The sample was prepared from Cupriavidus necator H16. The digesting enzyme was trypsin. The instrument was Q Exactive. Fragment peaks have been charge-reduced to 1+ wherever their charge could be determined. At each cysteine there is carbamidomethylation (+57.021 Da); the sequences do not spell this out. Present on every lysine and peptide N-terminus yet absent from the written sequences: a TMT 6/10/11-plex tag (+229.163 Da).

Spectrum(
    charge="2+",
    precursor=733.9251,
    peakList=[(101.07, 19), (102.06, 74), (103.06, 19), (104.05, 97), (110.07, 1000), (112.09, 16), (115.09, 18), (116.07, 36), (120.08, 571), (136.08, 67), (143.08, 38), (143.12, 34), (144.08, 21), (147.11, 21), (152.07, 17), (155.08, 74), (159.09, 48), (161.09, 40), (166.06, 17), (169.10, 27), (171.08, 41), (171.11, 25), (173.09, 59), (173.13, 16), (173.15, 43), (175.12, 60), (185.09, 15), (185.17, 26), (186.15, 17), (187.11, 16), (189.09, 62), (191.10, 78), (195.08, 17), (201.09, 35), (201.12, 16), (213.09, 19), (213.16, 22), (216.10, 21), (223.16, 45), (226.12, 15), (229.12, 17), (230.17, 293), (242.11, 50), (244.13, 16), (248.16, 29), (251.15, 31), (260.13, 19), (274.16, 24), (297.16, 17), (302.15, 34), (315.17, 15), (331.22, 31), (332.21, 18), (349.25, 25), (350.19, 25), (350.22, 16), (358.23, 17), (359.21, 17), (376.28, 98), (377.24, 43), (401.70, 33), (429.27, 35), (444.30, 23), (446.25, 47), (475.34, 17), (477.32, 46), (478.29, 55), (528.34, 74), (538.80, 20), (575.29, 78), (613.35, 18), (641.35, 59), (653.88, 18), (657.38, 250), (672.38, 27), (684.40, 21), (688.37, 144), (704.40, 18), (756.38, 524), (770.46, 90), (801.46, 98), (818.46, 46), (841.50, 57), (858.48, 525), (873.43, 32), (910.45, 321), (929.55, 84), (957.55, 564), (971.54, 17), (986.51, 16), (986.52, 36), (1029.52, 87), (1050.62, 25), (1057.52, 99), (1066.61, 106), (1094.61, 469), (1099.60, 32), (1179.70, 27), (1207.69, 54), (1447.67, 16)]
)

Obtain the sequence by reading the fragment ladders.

With a charge of 2+, the precursor at m/z 733.9251 amounts to 1465.836 Da as a neutral molecule.

Series: b; read from: N-terminus; start: a proton (1.007):
b1 331.22: +330.21 = T with the terminal +229.16
b2 446.25: +115.03 = D
b3 575.29: +129.04 = E
b4 688.37: +113.08 = L/I
b5 801.46: +113.09 = L/I
b6 858.48: +57.02 = G
b7 957.55: +99.07 = V
b8 1094.61: +137.06 = H
b9 1207.69: +113.08 = L/I
Mass difference, last b ion to MH+ minus H2O: 241.14 = a gap (could be L/I + Q, in either order)

These singly charged ions give only part of the sequence: TDELLGVHL[241.14 Da]. L is written for L/I.

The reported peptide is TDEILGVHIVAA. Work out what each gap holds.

241.14 Da is VAA, whose residues add up to 241.143.
Peptide mass: 1465.834 Da (calculated).

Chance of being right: 99%
Fragment annotation: 102.06 [imm(E)], 110.07 [imm(H)], 143.08 [y2-18], 161.09 [y2], 230.17 [whole tag], 331.22 [b1], 350.22 [VHI internal], 446.25 [b2], 538.80 [b8-18^2], 575.29 [b3], 653.88 [b10^2], 688.37 [b4], 801.46 [b5], 858.48 [b6], 929.55 [a7], 957.55 [b7], 1066.61 [a8], 1094.61 [b8], 1179.70 [a9], 1207.69 [b9]